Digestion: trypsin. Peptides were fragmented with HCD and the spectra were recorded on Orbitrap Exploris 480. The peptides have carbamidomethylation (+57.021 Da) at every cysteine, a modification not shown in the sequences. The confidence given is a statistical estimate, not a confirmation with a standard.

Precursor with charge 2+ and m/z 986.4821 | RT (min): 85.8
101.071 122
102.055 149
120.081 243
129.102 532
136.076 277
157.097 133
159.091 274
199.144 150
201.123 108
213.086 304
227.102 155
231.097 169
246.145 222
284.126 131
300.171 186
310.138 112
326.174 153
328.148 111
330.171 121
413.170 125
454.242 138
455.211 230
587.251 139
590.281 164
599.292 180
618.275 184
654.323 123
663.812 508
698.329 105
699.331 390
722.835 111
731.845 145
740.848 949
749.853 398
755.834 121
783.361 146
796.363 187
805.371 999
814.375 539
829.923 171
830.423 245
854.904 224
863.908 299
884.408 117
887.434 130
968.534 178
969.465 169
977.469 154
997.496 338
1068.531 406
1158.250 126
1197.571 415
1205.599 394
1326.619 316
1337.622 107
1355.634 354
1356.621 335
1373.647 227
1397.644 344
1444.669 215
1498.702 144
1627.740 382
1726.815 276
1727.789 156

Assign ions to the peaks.
y3	246.145
b6	654.323
b7	783.361
b8	884.408
b9	997.496
b10	1068.531
b11	1197.571
b11^2+	599.292
b12	1326.619
b12^2+	663.812
b13	1397.644
b13^2+	699.331
b14	1498.702
b14^2+	749.853
b15	1627.740
b15^2+	814.375
b16	1726.815
b16^2+	863.908
b11-H2O^2+	590.281
b14-H2O^2+	740.848
b15-H2O^2+	805.371
b16-H2O^2+	854.904
precursor-H2O^2+	977.469
int VG-CO	129.102
int VG	157.097
int VV	199.144
int ET-H2O	213.086
int ET	231.097
int PAD	284.126
Imm-E	102.055

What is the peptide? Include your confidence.
VDRPADETLAEEATEVVGA (confidence 99%)

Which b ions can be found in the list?
b6, b7, b8, b9, b10, b11, b12, b13, b14, b15 and b16.

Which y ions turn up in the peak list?
y3.

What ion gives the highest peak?
What appears at m/z 805.371 is b15-H2O^2+, namely the first 15 residues (VDRPADETLAEEATE), charge 2+ after loss of water.